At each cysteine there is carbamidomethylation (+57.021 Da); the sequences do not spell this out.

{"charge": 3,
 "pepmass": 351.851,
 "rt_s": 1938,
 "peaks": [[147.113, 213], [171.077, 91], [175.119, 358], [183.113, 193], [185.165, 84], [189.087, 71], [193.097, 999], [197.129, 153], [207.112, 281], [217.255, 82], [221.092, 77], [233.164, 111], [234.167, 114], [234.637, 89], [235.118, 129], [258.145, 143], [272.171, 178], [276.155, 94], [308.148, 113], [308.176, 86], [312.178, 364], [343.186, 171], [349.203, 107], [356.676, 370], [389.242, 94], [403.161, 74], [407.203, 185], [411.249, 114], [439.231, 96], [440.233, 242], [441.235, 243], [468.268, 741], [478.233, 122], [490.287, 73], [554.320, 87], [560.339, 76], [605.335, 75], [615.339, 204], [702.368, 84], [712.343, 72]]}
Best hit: EVIPHMAEK
Certainty: 99%
Modifications: none | Molecular formula: C46H76N12O14S | Theoretical neutral mass: 1052.5325 Da | Share of listed intensity explained: 16% | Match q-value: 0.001 | Protein match: UDP-glucose ceramide glucosyltransferase-like 1 (UGGT2, A0AAA9RVW3) | Protein's organism: Bos taurus | Observed mass: 1052.531 Da
Explained peaks:
- y1, 147.11
- y2-H2O, 258.15
- y2, 276.16
- y5++, 308.15
- y6++, 356.68
- y4, 478.23
- y6, 712.34

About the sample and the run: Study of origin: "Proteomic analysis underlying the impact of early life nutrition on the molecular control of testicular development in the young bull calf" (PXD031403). Taxon: Bos taurus. Sample details: material: testes parenchyma. The sample was digested using trypsin. Instrument: Q Exactive (fragmentation by HCD).